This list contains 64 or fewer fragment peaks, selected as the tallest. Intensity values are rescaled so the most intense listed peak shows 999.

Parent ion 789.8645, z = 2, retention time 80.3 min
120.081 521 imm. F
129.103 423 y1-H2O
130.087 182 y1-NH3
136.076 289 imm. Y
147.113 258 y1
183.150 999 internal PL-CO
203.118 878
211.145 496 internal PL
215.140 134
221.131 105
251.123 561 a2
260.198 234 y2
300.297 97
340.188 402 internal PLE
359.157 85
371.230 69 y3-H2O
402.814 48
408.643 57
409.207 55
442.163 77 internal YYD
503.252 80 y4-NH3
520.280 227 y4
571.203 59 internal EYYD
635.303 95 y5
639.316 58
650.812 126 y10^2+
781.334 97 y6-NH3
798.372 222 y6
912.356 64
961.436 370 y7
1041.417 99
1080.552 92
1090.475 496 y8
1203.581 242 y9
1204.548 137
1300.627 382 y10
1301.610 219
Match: FMPLEYYDMEIK, 99%
PTMs: none | Molecular formula: C74H107N13O21S2 | Precursor mass error: -0.1 ppm | Explained intensity: 76% | Protein: Coatomer subunit beta, putative (PF3D7_1429800, Q8ILG6) | Position in protein: 1265-1276 | Species: Plasmodium falciparum | Neutral mass: 1577.714 Da | Order not shown by the fragments: F1-M2, M9-E10

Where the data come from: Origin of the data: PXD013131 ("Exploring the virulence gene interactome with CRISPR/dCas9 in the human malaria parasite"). The biological source of the sample is Plasmodium falciparum 3D7. The study identifies proteins associated with var virulence gene regulatory elements in Plasmodium falciparum by targeting a tagged, catalytically inactive Cas9 to var promoters or introns, cross-linking, and immunoprecipitating chromatin for label-free proteomics. A non-targeted dCas9 strain served as background control, with replicate immunoprecipitations per strain. Experimental condition: strain: 3D7. The proteins underwent trypsin digestion. Note that the data were acquired on Q Exactive HF-X with HCD fragmentation.